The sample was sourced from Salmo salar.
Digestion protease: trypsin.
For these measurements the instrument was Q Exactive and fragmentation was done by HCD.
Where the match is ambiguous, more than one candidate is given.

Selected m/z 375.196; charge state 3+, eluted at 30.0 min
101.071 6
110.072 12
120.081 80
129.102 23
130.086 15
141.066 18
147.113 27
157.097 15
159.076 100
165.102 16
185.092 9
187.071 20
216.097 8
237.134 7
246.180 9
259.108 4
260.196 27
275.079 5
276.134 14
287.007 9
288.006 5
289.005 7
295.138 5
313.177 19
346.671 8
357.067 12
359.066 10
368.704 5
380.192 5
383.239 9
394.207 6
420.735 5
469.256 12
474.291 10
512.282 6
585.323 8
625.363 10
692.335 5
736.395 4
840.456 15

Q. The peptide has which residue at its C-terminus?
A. Lysine, written K.

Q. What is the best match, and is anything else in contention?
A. DAPSQLEHVK, almost certain

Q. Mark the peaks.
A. 101.07 [imm. Q]; 110.07 [imm. H]; 129.10 [y1-H2O]; 130.09 [y1-NH3]; 147.11 [y1]; 157.10 [int. PS-CO]; 159.08 [a2]; 185.09 [int. PS]; 187.07 [b2]; 216.10 [int. SQ]; 237.13 [int. HV]; 246.18 [y2]; 368.70 [y6-NH3++]; 380.19 [int. LEH]; 383.24 [y3]; 420.74 [y7++]; 469.26 [y8++]; 512.28 [y4]; 625.36 [y5]; 692.34 [int. PSQLEH]; 736.40 [y6-NH3]; 840.46 [y7]

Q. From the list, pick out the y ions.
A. y1, y2, y3, y4, y5, y7 and y8.

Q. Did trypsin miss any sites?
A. Zero missed sites.